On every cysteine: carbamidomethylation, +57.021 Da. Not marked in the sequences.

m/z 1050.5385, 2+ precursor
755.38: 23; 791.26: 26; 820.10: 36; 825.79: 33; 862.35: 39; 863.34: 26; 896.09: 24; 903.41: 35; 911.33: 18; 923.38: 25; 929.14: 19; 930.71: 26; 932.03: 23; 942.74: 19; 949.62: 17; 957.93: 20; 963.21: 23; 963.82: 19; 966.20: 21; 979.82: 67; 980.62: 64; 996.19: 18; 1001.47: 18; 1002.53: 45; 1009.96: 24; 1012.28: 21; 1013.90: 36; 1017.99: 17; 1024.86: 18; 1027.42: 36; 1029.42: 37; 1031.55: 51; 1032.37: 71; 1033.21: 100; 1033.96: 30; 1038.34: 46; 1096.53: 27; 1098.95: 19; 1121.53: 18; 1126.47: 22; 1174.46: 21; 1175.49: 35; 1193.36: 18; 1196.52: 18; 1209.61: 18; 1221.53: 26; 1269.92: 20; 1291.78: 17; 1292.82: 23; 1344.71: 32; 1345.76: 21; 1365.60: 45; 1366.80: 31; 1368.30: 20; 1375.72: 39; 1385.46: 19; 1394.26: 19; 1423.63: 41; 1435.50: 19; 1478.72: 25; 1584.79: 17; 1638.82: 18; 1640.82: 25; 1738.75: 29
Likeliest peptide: NPAILLLDEATSALDAESEK (90%)
Modified residues: none
Share of listed intensity explained: 15%
Precursor neutral mass: 2099.062 Da
Residues the ladder does not order: N1-L6, D8-E9, A10-T11, L14-K20
Fragment ions:
755.38: 23 (?); 791.26: 26 (y7); 820.10: 36 (?); 825.79: 33 (?); 862.35: 39 (y8); 863.34: 26 (y8 M+1); 896.09: 24 (?); 903.41: 35 (?); 911.33: 18 (?); 923.38: 25 (?); 929.14: 19 (?); 930.71: 26 (?); 932.03: 23 (?); 942.74: 19 (?); 949.62: 17 (y9); 957.93: 20 (?); 963.21: 23 (?); 963.82: 19 (?); 966.20: 21 (?); 979.82: 67 (?); 980.62: 64 (?); 996.19: 18 (?); 1001.47: 18 (?); 1002.53: 45 (?); 1009.96: 24 (?); 1012.28: 21 (?); 1013.90: 36 (?); 1017.99: 17 (?); 1024.86: 18 (?); 1027.42: 36 (?); 1029.42: 37 (?); 1031.55: 51 (?); 1032.37: 71 (?); 1033.21: 100 (?); 1033.96: 30 (?); 1038.34: 46 (?); 1096.53: 27 (?); 1098.95: 19 (?); 1121.53: 18 (y11); 1126.47: 22 (?); 1174.46: 21 (?); 1175.49: 35 (?); 1193.36: 18 (?); 1196.52: 18 (?); 1209.61: 18 (?); 1221.53: 26 (b12-NH3); 1269.92: 20 (?); 1291.78: 17 (b13-H2O); 1292.82: 23 (?); 1344.71: 32 (?); 1345.76: 21 (?); 1365.60: 45 (y13); 1366.80: 31 (y13 M+1); 1368.30: 20 (?); 1375.72: 39 (?); 1385.46: 19 (?); 1394.26: 19 (?); 1423.63: 41 (?); 1435.50: 19 (?); 1478.72: 25 (y14); 1584.79: 17 (?); 1638.82: 18 (?); 1640.82: 25 (?); 1738.75: 29 (?)

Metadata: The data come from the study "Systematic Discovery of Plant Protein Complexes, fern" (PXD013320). Organism: Ceratopteris richardii. Conditions of this sample: run type: fraction series; material: frond extract; extract: native extract, size exclusion chromatography. The digestion used trypsin. MS used: Orbitrap Fusion. Fragment masses are of low resolution, good to about 0.5 m/z.